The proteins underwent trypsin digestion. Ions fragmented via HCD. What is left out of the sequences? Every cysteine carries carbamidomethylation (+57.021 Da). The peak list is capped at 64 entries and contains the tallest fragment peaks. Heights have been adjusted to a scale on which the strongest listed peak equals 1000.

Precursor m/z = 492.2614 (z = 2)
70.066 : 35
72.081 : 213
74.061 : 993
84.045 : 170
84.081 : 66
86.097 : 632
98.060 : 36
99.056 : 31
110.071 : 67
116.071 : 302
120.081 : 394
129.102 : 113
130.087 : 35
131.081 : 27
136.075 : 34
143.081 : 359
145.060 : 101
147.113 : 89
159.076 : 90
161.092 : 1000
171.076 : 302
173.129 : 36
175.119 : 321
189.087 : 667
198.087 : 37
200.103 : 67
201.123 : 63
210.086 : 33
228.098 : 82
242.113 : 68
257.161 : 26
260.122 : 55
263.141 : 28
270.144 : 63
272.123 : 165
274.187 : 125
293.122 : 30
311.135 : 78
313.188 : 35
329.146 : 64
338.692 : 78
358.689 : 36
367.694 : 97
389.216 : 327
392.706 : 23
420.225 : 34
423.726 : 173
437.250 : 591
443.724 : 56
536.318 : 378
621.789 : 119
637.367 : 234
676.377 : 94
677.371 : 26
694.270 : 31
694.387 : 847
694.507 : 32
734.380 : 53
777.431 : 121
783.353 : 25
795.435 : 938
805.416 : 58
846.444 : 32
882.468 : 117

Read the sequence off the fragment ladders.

The precursor is at m/z 492.2614, its charge is 2+, and its neutral mass is 982.508 Da.

Here is the y series, read from the C-terminus and starting from water plus a proton (19.018):
y1 175.119: +156.101 = R
y2 274.187: +99.068 = V
y3 437.250: +163.063 = Y
y4 536.318: +99.068 = V
y5 637.367: +101.049 = T
y6 694.387: +57.020 = G
y7 795.435: +101.048 = T
y8 882.468: +87.033 = S
Remainder from the last y ion to MH+: 101.05 = T

TSTGTVYVR, calculated mass 982.508 Da, is the peptide that was matched.

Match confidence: firm, 99%
Identified fragments: a(2) 161.092; a(1) 74.061; y(7) 795.435; y(6) 694.387; b(2) 189.087; y(3) 437.250; y(4) 536.318; y(7)-18(2+) 389.216; y(1) 175.119; b(2)-18 171.076; y(5) 637.367; imm V 72.081; b(3)-18 272.123; y(2) 274.187; y(7)-18 777.431; y(8) 882.468; y(6)-18 676.377; TG internal 159.076; y(6)-18(2+) 338.692; TGT-18 internal 242.113; b(4)-18 329.146; TV internal 201.123; TGT internal 260.122; TV-28 internal 173.129; y(3)-17 420.225; imm Y 136.075; VY internal 263.141; TG-28 internal 131.081; y(2)-17 257.161